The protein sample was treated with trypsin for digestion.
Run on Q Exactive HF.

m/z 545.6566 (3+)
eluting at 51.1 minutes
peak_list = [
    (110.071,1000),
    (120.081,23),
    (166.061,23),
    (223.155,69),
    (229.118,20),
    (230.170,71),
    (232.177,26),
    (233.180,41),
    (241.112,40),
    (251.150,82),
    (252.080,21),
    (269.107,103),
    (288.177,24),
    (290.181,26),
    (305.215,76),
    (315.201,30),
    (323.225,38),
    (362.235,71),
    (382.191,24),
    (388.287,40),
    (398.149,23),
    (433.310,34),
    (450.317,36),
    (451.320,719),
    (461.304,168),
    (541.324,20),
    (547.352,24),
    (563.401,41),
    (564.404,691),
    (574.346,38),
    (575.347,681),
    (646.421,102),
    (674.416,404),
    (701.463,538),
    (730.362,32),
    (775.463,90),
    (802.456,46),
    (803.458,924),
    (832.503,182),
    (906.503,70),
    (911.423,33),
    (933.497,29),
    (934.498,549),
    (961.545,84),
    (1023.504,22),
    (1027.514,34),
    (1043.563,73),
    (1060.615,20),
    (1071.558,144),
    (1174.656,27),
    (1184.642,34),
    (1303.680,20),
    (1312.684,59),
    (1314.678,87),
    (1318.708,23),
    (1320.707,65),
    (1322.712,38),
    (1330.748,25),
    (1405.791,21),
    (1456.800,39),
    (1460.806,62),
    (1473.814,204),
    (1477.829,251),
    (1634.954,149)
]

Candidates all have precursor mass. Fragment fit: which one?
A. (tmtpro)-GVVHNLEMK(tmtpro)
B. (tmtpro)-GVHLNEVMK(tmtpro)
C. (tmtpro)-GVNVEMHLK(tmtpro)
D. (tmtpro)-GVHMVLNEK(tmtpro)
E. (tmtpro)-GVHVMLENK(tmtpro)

(tmtpro)-GVNVEMHLK(tmtpro), candidate C. How many b and y ions does each candidate match? 5 for A, 5 for B, 15 for C, 5 for D and 5 for E.

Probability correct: 99%
Peak assignments: {"451.320": "y1", "564.404": "y2", "701.463": "y3", "832.503": "y4", "961.545": "y5", "1060.615": "y6", "1174.656": "y7", "362.235": "b1", "461.304": "b2", "575.347": "b3", "674.416": "b4", "803.458": "b5", "934.498": "b6", "1071.558": "b7", "1184.642": "b8", "433.310": "a2", "547.352": "a3", "646.421": "a4", "775.463": "a5", "906.503": "a6", "1043.563": "a7", "1634.954": "precursor", "223.155": "int. HL-CO", "229.118": "int. VE", "241.112": "int. MH-CO", "251.150": "int. HL", "269.107": "int. MH", "382.191": "int. MHL", "398.149": "int. EMH", "110.071": "H immonium", "305.215": "whole tag"}